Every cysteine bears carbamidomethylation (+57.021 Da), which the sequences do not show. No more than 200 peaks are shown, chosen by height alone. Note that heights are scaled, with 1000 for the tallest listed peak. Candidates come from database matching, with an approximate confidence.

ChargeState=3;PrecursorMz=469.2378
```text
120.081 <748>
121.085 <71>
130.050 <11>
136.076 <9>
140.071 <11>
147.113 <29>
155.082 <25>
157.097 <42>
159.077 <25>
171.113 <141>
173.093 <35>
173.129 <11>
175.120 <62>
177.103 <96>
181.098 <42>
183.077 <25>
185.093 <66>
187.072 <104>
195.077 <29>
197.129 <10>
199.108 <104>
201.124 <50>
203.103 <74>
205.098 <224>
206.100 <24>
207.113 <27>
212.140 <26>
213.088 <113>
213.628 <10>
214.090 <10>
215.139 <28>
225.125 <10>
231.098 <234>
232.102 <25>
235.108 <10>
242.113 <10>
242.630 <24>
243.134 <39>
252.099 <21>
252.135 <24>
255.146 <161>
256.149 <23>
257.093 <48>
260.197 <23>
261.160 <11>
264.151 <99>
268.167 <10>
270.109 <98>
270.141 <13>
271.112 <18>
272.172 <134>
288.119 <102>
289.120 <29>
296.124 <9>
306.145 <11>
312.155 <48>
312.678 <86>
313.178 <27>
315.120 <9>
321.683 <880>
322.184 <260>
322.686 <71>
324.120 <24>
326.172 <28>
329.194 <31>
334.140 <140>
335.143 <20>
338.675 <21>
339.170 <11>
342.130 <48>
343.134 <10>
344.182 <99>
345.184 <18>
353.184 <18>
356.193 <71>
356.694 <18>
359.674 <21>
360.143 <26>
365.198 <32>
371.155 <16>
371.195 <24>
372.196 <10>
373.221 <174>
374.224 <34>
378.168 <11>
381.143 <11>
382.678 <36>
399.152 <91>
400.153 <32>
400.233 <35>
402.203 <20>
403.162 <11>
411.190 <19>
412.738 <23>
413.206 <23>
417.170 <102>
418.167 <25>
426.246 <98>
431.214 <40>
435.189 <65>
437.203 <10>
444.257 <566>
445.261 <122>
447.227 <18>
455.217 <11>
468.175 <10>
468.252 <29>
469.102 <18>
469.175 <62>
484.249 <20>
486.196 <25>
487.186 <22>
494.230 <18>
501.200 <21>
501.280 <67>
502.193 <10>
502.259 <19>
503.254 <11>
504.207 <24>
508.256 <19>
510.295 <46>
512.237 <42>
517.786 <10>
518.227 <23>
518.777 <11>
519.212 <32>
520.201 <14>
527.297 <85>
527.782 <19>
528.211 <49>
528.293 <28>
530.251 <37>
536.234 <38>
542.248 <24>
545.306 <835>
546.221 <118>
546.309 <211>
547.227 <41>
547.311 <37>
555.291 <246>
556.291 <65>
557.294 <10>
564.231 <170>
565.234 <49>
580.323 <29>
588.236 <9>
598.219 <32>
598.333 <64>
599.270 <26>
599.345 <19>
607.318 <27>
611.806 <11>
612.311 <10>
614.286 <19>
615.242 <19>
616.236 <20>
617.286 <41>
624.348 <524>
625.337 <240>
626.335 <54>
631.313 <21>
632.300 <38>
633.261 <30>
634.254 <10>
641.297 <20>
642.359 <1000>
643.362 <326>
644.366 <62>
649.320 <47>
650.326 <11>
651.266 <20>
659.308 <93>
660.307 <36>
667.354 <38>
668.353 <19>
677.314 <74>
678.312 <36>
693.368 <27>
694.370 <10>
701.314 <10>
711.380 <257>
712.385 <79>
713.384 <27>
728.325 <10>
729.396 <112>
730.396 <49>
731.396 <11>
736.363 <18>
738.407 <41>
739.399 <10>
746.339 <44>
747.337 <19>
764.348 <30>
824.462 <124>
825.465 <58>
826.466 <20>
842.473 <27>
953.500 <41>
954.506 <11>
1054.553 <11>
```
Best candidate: FGETELSPTATPR
Confidence: 99%
Monoisotopic mass: 1404.6885 Da | Precursor mass error: +2.2 ppm | Intensity explained: 80%
Interpreted peaks: 120.081 (F immonium), 121.085 (F immonium iso1), 155.082 (int. TA-H2O), 157.097 (int. SP-CO), 159.077 (int. GE-CO), 171.113 (int. PT-CO), 173.093 (int. TA), 173.129 (int. LS-CO), 175.120 (y1+), 177.103 (a2+), 181.098 (int. PT-H2O), 185.093 (int. SP), 187.072 (int. GE), 199.108 (int. PT), 201.124 (int. LS), 203.103 (int. ET-CO), 205.098 (b2+), 206.100 (b2+ iso1), 213.088 (int. ET-H2O), 213.628 (y4-H2O++), 214.090 (int. ET-H2O iso1), 215.139 (int. EL-CO), 225.125 (int. EL-H2O), 231.098 (int. ET), 232.102 (int. ET iso1), 243.134 (int. EL), 255.146 (y2-NH3+), 256.149 (y2-NH3+ iso1), 264.151 (y5-H2O++), 270.109 (int. GET-H2O), 271.112 (int. GET-H2O iso1), 272.172 (y2+), 288.119 (int. GET), 289.120 (int. GET iso1), 306.145 (a3+), 312.678 (y6-H2O++), 313.178 (y6-H2O++ iso1), 321.683 (y6++), 322.184 (y6++ iso1), 322.686 (y6++ iso2), 326.172 (int. TEL-H2O), 334.140 (b3+), 335.143 (b3+ iso1), 342.130 (int. ETE-H2O), 343.134 (int. ETE-H2O iso1), 344.182 (int. TEL), 345.184 (int. TEL iso1), 356.193 (y3-NH3+), 360.143 (int. ETE), 365.198 (y7++), 371.195 (int. PTAT), 372.196 (int. PTAT iso1), 373.221 (y3+), 374.224 (y3+ iso1), 412.738 (y8-H2O++), 426.246 (y4-H2O+), 431.214 (int. TELS), 435.189 (b4+), 444.257 (y4+), 445.261 (y4+ iso1), 527.297 (y5-H2O+), 527.782 (y10-H2O++), 536.234 (a5+), 545.306 (y5+), 546.221 (b5-H2O+), 546.309 (y5+ iso1), 547.227 (b5-H2O+ iso1), 547.311 (y5+ iso2), 564.231 (b5+), 565.234 (b5+ iso1), 624.348 (y6-H2O+), 625.337 (y6-NH3+), 626.335 (y6-NH3+ iso1), 642.359 (y6+), 643.362 (y6+ iso1), 644.366 (y6+ iso2), 649.320 (a6+), 650.326 (a6+ iso1), 659.308 (b6-H2O+), 660.307 (b6-H2O+ iso1), 677.314 (b6+), 678.312 (b6+ iso1), 711.380 (y7-H2O+), 712.385 (y7-H2O+ iso1), 713.384 (y7-H2O+ iso2), 729.396 (y7+), 730.396 (y7+ iso1), 731.396 (y7+ iso2), 746.339 (b7-H2O+), 747.337 (b7-H2O+ iso1), 764.348 (b7+), 824.462 (y8-H2O+), 825.465 (y8-H2O+ iso1), 826.466 (y8-H2O+ iso2), 842.473 (y8+), 953.500 (y9-H2O+), 954.506 (y9-H2O+ iso1), 1054.553 (y10-H2O+)

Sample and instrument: The sample originates from Homo sapiens. Method used for fragmentation: HCD.